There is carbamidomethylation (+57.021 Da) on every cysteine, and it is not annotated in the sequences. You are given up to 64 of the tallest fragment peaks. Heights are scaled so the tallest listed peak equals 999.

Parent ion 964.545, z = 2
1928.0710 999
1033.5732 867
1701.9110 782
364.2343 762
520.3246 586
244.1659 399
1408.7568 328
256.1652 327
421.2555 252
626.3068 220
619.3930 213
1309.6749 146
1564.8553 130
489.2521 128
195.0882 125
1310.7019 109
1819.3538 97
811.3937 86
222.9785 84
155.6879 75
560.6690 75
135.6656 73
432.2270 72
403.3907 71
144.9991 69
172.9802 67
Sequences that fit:
1. LIHGVVLDKEVVHGGMPK (0.99)
Mods: none | Chemical formula: C87H146N24O23S | Monoisotopic mass: 1927.0713 Da | Matched intensity: 75% | Cleavages seen: 9 of 17 | From protein: Archaeal thermosome (ths4, A0A060HLU1) | Taxon: Nitrososphaera viennensis | Precursor neutral mass: 1927.075 Da | Stretches of unproven order: L7-V12, G15-M16, P17-K18
Assignments:
1928.0710 999 "precursor"
1033.5732 867 "none"
1701.9110 782 "y16"
364.2343 762 "b3"
520.3246 586 "b5"
244.1659 399 "y2"
1408.7568 328 "y13"
256.1652 327 "GVV internal"
421.2555 252 "b4"
626.3068 220 "y6"
619.3930 213 "b6"
1309.6749 146 "none"
1564.8553 130 "y15"
489.2521 128 "y5"
195.0882 125 "HG internal"
1310.7019 109 "none"
1819.3538 97 "none"
811.3937 86 "none"
222.9785 84 "none"
155.6879 75 "none"
560.6690 75 "none"
135.6656 73 "none"
432.2270 72 "y4"
403.3907 71 "none"
144.9991 69 "none"
172.9802 67 "none"

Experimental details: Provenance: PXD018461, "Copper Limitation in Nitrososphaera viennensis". The sample under study is from Nitrososphaera viennensis EN76. Recorded for this sample: strain: EN76; material: cells; treatment: copper limitation (TETA chelator); time: 13 days; extract: TRIzol protein extract. Protease: trypsin. Instrument of acquisition: Q Exactive Plus. Where isotope peaks gave a fragment's charge, it was converted to its singly charged m/z.